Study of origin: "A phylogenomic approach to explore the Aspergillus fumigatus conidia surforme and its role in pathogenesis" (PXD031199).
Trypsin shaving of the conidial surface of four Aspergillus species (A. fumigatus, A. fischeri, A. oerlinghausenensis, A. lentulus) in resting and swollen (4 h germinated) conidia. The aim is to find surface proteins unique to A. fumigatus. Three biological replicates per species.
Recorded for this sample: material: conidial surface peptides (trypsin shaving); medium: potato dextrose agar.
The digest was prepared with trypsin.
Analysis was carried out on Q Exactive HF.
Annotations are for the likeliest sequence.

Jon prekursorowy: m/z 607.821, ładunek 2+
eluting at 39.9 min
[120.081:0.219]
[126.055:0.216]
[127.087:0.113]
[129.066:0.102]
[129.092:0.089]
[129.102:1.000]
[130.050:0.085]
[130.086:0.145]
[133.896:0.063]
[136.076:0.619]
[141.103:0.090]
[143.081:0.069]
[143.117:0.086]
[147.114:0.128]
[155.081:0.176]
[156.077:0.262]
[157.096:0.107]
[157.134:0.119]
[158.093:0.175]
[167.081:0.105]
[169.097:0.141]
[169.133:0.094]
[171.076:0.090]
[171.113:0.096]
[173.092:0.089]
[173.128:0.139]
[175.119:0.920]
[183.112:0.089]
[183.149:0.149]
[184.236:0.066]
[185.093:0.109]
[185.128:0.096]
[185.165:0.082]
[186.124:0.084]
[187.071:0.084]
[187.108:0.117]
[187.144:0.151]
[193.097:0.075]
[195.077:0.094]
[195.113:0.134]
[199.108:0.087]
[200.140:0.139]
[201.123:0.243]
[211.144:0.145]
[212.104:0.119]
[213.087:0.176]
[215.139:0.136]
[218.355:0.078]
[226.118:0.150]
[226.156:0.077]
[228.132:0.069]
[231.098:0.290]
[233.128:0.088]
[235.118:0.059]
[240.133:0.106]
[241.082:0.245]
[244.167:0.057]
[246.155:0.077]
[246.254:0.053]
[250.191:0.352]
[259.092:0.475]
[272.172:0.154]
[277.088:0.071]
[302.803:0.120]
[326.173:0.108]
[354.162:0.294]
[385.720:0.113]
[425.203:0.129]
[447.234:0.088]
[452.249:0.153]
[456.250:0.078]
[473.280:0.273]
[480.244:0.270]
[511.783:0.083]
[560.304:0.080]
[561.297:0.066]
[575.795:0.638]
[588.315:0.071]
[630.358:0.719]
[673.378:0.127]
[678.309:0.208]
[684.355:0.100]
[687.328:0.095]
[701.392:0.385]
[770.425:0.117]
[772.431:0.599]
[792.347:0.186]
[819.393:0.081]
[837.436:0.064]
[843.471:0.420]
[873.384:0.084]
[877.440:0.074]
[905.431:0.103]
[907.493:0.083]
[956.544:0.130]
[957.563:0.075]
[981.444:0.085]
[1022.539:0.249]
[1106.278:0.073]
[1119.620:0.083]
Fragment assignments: 175.119 [y1], 246.155 [y2], 630.358 [y6], 701.392 [y7], 772.431 [y8], 843.471 [y9], 956.544 [y10], 259.092 [b2], 158.093 [y1-NH3], 241.082 [b2-H2O], 354.162 [b3-H2O], 425.203 [b4-H2O], 231.098 [a2], 240.133 [int AAP]
Rank 1: EELAAAPLSSAR
Assignment confidence: confident
Close rivals: none in contention
PTMs: none | Elemental formula: C51H87N15O19 | Share of listed intensity explained: 29% | Neutral mass: 1213.627 Da